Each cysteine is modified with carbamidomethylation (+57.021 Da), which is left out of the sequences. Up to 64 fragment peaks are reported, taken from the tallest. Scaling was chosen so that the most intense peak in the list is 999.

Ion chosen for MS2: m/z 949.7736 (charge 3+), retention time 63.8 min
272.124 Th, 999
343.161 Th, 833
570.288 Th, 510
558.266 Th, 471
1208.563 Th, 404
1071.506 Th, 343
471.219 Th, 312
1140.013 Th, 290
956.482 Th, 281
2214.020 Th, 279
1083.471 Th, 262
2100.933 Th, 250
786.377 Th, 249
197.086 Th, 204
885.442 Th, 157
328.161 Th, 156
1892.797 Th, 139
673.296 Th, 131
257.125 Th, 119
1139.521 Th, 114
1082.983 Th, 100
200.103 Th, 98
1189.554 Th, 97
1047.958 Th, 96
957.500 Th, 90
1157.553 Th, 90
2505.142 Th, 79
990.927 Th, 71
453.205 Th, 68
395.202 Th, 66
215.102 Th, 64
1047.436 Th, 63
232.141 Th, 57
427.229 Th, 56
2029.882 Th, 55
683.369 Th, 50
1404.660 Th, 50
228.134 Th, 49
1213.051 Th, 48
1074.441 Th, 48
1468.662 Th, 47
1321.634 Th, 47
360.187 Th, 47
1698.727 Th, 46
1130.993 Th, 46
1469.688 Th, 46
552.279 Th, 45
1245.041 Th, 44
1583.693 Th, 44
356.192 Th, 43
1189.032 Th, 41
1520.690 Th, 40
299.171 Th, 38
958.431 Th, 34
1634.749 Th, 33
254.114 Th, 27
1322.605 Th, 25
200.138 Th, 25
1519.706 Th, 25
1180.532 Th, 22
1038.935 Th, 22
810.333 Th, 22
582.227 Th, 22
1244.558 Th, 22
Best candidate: [+42.0106]-TAGAQVIANSGHDDM[+15.9949]IHDAVLDYYGR (99%)
Mods: acetylation on the N-terminus and oxidation on M15
Molecular formula: C121H183N35O43S
Calculated mass: 2846.2930 Da
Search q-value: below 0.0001
Source protein: Protein transport protein SEC13 (SMACR_00646, A0A8S8ZSZ9)
Species: Sordaria macrospora
Order taken from the database: T1-A2, N9-S10, G11-H12, D14-M15, G25-R26
Peak labels: 272.12 b3; 343.16 b4; 570.29 b6; 558.27 y4; 1208.56 y10; 1071.51 y9; 471.22 b5; 1140.01 y20^2+ iso1; 956.48 y8; 2214.02 y20-64; 2100.93 y19-64; 786.38 y6; 885.44 y7; 328.16 int. AGAQ; 1892.80 y16; 673.30 y5; 257.13 int. GAQ; 1139.52 y20^2+; 1082.98 y19^2+; 200.10 int. AQ; 2505.14 y22; 453.21 b5-18; 395.20 y3; 215.10 b2; 1047.44 y18^2+; 232.14 y2; 2029.88 y18-64; 683.37 b7; 228.13 int. QV; 1074.44 y19-17^2+; 1321.63 y11; 1698.73 y14; 1130.99 y20-17^2+; 552.28 b6-18; 1583.69 y13; 356.19 int. GAQV; 1189.03 y21^2+; 299.17 int. AQV; 1634.75 y14-64; 254.11 b3-18; 200.14 int. QV-28; 1519.71 y13-64; 1180.53 y21-17^2+; 1038.94 y18-17^2+; 1244.56 y22-17^2+

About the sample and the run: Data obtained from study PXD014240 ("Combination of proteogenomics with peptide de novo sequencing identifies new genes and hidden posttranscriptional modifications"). Sample from Sordaria macrospora. Experimental condition: strain: R19027 (wild type); genotype: wild type; genome: PRJNA391581; material: mycelium; time: 7 days; medium: BMM liquid medium; method: trypsin digestion, pH 8. Digestion was done with trypsin.